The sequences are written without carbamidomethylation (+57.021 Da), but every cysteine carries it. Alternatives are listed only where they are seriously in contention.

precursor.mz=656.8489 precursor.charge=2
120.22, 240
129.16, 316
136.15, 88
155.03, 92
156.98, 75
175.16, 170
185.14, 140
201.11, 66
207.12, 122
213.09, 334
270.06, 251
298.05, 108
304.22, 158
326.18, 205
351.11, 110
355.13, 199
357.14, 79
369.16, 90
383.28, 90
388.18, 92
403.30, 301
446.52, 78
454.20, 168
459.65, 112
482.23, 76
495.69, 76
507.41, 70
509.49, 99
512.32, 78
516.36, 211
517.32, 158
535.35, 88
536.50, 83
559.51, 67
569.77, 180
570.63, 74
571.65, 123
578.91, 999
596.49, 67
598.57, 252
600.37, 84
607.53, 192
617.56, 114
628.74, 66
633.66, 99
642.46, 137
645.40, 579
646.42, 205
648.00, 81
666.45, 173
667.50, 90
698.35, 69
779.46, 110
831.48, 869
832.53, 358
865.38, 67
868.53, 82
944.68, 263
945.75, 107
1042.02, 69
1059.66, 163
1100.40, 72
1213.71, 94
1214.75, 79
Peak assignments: 175.16 = y1 | 304.22 = y2 | 403.30 = y3 | 516.36 = y4 | 645.40 = y5 | 831.48 = y6 | 944.68 = y7 | 1059.66 = y8 | 578.91 = y9(2+) | 1213.71 = y10 | 607.53 = y10(2+) | 369.16 = b4 | 482.23 = b5 | 779.46 = b7-18 | 129.16 = a2 | 648.00 = p-18(2+) | 646.42 = y5+i | 832.53 = y6+i | 945.75 = y7+i | 1214.75 = y10+i
Call: VGPDLWEIVER (0.99)
PTMs: none; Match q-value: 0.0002; Measured neutral mass: 1311.683 Da; Stretches of unproven order: none

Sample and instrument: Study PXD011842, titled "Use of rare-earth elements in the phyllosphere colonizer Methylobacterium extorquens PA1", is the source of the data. Taxon: Methylorubrum extorquens PA1. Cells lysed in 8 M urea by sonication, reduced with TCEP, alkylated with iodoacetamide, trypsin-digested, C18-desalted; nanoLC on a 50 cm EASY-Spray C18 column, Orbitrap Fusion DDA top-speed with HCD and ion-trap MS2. The sample: strain: PA1; material: bacterial cells. enzyme=trypsin. Run on Orbitrap Fusion, fragmented with HCD. MS2 resolution: low (0.5 m/z tolerance).